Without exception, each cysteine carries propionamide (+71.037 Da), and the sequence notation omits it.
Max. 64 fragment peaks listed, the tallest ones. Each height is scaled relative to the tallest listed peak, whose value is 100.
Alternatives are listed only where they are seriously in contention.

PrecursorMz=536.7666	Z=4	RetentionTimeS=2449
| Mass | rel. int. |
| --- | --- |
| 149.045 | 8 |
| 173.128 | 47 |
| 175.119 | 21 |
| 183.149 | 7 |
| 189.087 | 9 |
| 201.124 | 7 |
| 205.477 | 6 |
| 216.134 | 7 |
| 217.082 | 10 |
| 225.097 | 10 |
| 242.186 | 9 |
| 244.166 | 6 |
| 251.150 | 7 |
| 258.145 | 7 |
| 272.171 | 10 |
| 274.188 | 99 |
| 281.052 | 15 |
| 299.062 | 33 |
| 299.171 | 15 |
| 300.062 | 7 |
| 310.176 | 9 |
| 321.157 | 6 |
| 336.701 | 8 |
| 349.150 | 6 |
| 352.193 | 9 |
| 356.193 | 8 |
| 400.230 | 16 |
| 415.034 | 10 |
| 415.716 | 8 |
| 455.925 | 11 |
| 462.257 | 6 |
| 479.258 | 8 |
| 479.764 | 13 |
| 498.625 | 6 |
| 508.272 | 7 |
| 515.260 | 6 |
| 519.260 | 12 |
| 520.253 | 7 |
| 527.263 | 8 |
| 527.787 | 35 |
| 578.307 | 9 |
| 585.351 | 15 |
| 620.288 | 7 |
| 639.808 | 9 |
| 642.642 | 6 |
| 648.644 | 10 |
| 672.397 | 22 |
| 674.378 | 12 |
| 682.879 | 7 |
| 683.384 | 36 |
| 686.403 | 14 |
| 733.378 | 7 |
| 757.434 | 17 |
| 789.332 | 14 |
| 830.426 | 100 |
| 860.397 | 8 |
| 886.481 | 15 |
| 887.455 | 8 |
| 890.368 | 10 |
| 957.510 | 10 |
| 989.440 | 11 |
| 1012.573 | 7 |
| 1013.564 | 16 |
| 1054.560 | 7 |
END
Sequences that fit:
1) SLCREEAETPAEATGKPQR (0.99)
Modifications: only the fixed ones
Formula: C87H146N28O33S
Calculated mass: 2143.0328 Da
Error: +2.1 ppm
Intensity explained: 28%
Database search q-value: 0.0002
Taxon: Homo sapiens
Neutral mass: 2143.037 Da
Stretches of unproven order: S1-L2, C3-A7, G15-K16, P17-Q18
Labelled peaks:
* 175.12 = y1 +R
* 400.23 = y3 +PQ
* 585.35 = y5 +GK
* 686.40 = y6 +T
* 757.43 = y7 +A
* 886.48 = y8 +E
* 957.51 = y9 +A
* 479.26 = y9++
* 1054.56 = y10 +P
* 527.79 = y10++
* 352.19 = y10+++
* 578.31 = y11++ +T
* 648.64 = y17+++
* 201.12 = b2 +SL
* 860.40 = b7
* 989.44 = b8 +E
* 173.13 = a2

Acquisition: Derived from Homo sapiens. Sample details: material: anti-Flag immunoprecipitate from whole-cell lysate; extract: Flag affinity pull-down, SDS-PAGE gel bands. The proteins underwent trypsin digestion. The instrument in this experiment was Q Exactive HF; ions were fragmented by HCD.